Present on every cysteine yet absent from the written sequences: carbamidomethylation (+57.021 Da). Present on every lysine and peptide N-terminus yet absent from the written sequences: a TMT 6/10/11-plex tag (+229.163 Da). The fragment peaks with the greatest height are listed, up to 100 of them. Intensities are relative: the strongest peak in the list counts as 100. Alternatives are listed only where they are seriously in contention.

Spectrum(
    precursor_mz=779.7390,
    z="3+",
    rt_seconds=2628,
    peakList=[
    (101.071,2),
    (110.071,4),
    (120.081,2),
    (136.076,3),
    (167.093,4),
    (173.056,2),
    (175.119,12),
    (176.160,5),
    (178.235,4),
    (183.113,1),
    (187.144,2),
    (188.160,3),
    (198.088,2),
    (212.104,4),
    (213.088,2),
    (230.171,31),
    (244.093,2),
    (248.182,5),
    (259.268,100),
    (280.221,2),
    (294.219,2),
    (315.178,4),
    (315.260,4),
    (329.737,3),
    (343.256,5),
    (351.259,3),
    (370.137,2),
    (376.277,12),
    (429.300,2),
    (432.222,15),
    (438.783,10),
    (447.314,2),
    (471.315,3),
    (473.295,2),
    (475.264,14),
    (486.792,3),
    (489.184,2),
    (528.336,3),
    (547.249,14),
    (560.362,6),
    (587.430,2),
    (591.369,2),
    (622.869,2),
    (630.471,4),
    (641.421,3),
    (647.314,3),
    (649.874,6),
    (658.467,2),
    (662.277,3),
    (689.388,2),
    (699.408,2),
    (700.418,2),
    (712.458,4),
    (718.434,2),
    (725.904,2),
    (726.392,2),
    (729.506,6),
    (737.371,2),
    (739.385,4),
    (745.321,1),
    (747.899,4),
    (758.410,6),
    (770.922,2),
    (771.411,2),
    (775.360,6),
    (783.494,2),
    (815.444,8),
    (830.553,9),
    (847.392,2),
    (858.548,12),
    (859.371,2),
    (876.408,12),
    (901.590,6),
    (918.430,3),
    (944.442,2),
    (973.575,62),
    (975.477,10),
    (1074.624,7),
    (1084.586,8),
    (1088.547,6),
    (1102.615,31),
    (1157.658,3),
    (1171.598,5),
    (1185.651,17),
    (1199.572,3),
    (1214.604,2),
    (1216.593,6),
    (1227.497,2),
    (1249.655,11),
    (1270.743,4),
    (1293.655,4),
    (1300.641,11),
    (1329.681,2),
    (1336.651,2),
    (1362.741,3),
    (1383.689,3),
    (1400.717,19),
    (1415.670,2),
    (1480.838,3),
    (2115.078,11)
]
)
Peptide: KAAEN(+0.98)EM(+15.99)IVTLDDQER, near certain
Elemental formula: C92[13C]8H167N23[15N]2O36S
Monoisotopic mass: 2336.1935 Da
Intensity explained: 45%
Backbone bonds with an ion: 14 of 15
Protein match: Phenylalanine--tRNA ligase beta subunit (pheT, P17922)
Protein positions: 289-304
Taxon: Bacillus subtilis
Residues whose order the peaks leave open: Q14-E15
Fragment annotation:
mz,ion
101.07,imm Q
175.12,y1
230.17,intact tag
294.22,b1^2+
329.74,b2^2+
432.22,y3
547.25,y4
587.43,b1
630.47,a2
658.47,b2
662.28,y5
729.51,b3
758.41,parent-64^3+
775.36,y6
830.55,a4
858.55,b4
876.41,y7
973.58,b5
975.48,y8
1074.62,a6
1102.62,b6
1171.60,y10-64
1185.65,b7-64
1249.66,b7
1300.64,y11-64
1362.74,b8
1415.67,y12-64

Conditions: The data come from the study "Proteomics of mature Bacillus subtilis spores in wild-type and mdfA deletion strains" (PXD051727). Sample species: Bacillus subtilis PY79. Sample details: strain: PY79; material: mature spores; extract: high pH reversed-phase peptide fraction; fraction: 1. Proteins were proteolysed with trypsin. The mass spectrometer used for acquisition was Orbitrap Fusion.